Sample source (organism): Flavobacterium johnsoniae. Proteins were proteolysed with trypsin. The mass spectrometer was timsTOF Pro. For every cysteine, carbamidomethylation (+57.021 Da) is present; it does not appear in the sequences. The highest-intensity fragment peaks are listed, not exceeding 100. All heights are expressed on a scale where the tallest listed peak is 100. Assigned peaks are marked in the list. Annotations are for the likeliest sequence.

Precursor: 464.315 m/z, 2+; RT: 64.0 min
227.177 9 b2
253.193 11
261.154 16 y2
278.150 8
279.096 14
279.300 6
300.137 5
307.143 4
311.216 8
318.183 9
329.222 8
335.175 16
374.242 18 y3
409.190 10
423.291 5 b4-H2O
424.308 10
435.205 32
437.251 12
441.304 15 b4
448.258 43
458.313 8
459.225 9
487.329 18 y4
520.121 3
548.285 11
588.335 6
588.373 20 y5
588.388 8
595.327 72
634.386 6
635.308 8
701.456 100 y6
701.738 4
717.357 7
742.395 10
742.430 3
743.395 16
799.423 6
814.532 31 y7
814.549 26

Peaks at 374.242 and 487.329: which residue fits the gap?
Peak-to-peak difference 113.087; matches leucine or isoleucine (L/I), residue mass 113.084.

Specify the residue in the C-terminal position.
Lysine, symbol K.

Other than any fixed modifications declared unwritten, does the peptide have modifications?
No, there is none to report.

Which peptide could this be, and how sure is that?
ILLTIINK, 99%
Likely co-fragmented peptide: EGFFIGMK, charge 2, m/z 464.73; its peaks: y3 335.18, y4 448.26, y5 595.33, y6 742.40, y7 799.42